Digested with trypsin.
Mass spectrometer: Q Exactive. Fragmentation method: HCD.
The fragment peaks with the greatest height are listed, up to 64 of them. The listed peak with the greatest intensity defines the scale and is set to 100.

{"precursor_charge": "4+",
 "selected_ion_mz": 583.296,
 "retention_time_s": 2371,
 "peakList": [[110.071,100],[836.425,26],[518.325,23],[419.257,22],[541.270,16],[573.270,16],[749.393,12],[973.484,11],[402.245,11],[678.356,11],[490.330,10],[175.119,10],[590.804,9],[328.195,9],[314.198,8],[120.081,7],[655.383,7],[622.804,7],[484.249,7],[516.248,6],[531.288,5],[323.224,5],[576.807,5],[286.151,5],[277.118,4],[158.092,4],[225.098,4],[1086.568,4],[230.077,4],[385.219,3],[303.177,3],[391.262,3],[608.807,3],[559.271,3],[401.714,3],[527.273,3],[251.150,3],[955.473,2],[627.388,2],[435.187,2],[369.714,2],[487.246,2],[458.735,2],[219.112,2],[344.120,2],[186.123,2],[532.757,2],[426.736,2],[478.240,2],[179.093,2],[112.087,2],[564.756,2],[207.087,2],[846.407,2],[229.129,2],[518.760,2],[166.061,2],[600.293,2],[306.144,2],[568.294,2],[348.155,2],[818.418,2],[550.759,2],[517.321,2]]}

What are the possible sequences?
(tmtpro)-NVHM(ox)NDNVLHSAFEVGAR
Match confidence: firm
Runners-up: none

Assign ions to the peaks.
{"imm. H": 110.071, "imm. R-17": 112.087, "imm. F": 120.081, "y1-17": 158.092, "y1": 175.119, "HS-18 internal": 207.087, "AF internal": 219.112, "HS internal": 225.098, "y2-17": 229.129, "ND internal": 230.077, "LH internal": 251.150, "FE internal": 277.118, "y3-17": 286.151, "y3": 303.177, "SAF internal": 306.144, "b3^2+": 328.195, "NDN internal": 344.120, "AFE internal": 348.155, "y4-17": 385.219, "a1": 391.262, "b4^2+": 401.714, "y4": 402.245, "b1": 419.257, "SAFE internal": 435.187, "b5^2+": 458.735, "y9-18^2+": 478.240, "y9^2+": 487.246, "a2": 490.330, "b6^2+": 516.248, "b2": 518.325, "y5": 531.288, "y15^3+": 559.271, "b7-17^2+": 564.756, "b7^2+": 573.270, "b8^2+": 622.804, "a3": 627.388, "b3": 655.383, "y6": 678.356, "y7": 749.393, "y8-18": 818.418, "y8": 836.425, "y9-18": 955.473, "y9": 973.484, "y10": 1086.568}

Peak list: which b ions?
b1, b2, b3, b4, b5, b6, b7 and b8.

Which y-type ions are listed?
y1, y3, y4, y5, y6, y7, y8, y9, y10 and y15.

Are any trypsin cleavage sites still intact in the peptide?
Zero missed sites.